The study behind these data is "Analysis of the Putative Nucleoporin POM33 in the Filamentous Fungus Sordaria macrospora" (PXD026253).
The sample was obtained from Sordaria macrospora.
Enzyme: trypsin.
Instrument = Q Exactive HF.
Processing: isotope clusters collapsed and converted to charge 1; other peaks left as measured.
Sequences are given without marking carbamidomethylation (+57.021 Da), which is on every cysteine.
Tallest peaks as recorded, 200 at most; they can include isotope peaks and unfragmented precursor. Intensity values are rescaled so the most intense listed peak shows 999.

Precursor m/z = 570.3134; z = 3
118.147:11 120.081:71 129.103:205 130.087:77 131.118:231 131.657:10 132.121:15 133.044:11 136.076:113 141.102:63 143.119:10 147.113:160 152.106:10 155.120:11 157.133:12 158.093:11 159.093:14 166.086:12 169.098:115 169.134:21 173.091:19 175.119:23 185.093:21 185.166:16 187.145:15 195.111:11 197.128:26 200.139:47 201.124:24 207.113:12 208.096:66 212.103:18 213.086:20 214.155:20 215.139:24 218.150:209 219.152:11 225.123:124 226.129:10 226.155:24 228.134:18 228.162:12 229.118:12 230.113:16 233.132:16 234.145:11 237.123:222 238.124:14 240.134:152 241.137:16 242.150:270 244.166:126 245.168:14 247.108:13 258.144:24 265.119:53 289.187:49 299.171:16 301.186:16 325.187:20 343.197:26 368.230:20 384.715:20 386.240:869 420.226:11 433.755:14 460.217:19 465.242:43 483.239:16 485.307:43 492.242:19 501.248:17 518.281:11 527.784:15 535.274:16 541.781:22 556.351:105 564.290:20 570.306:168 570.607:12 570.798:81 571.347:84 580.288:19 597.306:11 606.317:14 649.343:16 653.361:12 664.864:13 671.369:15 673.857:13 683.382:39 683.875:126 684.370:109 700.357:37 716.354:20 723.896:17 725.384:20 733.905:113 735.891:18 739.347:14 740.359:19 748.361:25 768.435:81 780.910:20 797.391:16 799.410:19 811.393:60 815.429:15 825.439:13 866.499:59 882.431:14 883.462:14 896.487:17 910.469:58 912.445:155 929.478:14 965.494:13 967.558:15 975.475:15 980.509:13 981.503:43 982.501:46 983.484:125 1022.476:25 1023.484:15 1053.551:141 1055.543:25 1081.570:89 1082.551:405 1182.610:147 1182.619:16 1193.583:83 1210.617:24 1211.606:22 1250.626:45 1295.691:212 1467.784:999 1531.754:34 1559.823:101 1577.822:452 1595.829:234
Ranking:
1. IQTALEREPN[Deamidated]AVPAAK	0.99
Modified residues: deamidation on N10
Monoisotopic mass: 1707.9155 Da
Intensity explained: 58%
Source protein: Acetyltransferase component of pyruvate dehydrogenase complex (SMACR_09047, A0A8S8ZK53)
Location: 168-183
Protein's organism: Sordaria macrospora
Observed mass: 1707.918 Da
Residues the ladder does not order: R7-E8
Assigned peaks:
ion	m/z
y1-H2O	129.10
y1-NH3	130.09
internal-PA-CO	141.10
y1	147.11
internal-PA	169.10
internal-VP-CO	169.13
internal-TA	173.09
internal-PN[Deamidated]-CO	185.09
internal-VP	197.13
y2-H2O	200.14
y2-NH3	201.12
internal-QT-H2O	212.10
internal-PN[Deamidated]	213.09
a2	214.16
y2	218.15
y2 isotope	219.15
b2-NH3	225.12
b2-NH3 isotope	226.13
internal-QT	230.11
internal-PAA	240.13
internal-PAA isotope	241.14
b2	242.15
y3	289.19
b3-H2O	325.19
b3	343.20
y4-H2O	368.23
y8++	384.72
y4	386.24
y5	485.31
y10-H2O++	518.28
y6	556.35
y7	671.37
y13++	683.88
y13++ isotope	684.37
y14-H2O++	725.38
y8	768.44
y10	1053.55
y11	1182.61
y12	1295.69
y14	1467.78
y15-H2O	1577.82
y15	1595.83